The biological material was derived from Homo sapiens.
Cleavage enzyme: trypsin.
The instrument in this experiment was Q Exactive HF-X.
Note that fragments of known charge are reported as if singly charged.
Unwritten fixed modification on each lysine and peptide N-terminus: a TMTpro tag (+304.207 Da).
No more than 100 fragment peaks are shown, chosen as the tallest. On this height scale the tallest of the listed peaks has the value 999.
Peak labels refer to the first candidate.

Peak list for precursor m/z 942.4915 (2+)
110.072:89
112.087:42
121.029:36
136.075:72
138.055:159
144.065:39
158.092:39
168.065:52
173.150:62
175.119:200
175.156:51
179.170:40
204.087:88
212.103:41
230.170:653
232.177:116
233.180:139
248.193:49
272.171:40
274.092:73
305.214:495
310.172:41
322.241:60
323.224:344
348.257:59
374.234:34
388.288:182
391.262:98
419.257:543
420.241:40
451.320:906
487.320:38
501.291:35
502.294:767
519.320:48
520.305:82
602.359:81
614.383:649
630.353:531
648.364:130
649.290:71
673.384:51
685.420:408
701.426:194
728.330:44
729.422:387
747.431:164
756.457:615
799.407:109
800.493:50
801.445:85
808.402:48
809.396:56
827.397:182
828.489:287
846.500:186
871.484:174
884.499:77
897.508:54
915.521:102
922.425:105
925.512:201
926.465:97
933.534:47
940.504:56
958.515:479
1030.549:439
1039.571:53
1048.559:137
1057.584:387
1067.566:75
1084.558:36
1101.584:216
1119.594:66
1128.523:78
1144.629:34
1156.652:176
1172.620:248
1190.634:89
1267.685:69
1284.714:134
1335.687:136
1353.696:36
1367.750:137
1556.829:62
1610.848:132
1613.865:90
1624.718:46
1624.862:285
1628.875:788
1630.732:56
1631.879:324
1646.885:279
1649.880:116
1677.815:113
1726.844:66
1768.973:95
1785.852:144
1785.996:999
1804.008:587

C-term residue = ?
Lysine, i.e. K.

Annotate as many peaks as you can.
- 451.32: y1
- 614.38: y2
- 685.42: y3
- 756.46: y4
- 871.48: y5
- 958.52: y6
- 1057.58: y7
- 1156.65: y8
- 1284.71: y9
- 419.26: b1
- 728.33: b3
- 827.40: b4
- 926.47: b5
- 1128.52: b7
- 940.50: y6-H2O
- 1039.57: y7-H2O
- 1267.69: y9-NH3
- 1367.75: y10-H3PO4
- 502.29: b2-H3PO4
- 630.35: b3-H3PO4
- 729.42: b4-H3PO4
- 828.49: b5-H3PO4
- 915.52: b6-H3PO4
- 1030.55: b7-H3PO4
- 1101.58: b8-H3PO4
- 1172.62: b9-H3PO4
- 1335.69: b10-H3PO4
- 391.26: a1
- 799.41: a4
- 136.08: imm(Y)
- 305.21: cleaved tag

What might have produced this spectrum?
NT(+79.97)QVVSDAAYK
Confidence: almost certain, 99%
Other candidates: -

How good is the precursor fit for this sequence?
From the calculated m/z, 942.4916, an error of -0.1 ppm follows.

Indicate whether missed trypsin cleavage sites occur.
No site was missed.

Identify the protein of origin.
Nebulette (NEBL, O76041), residues 812 to 822.

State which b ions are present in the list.
b1, b3, b4, b5 and b7.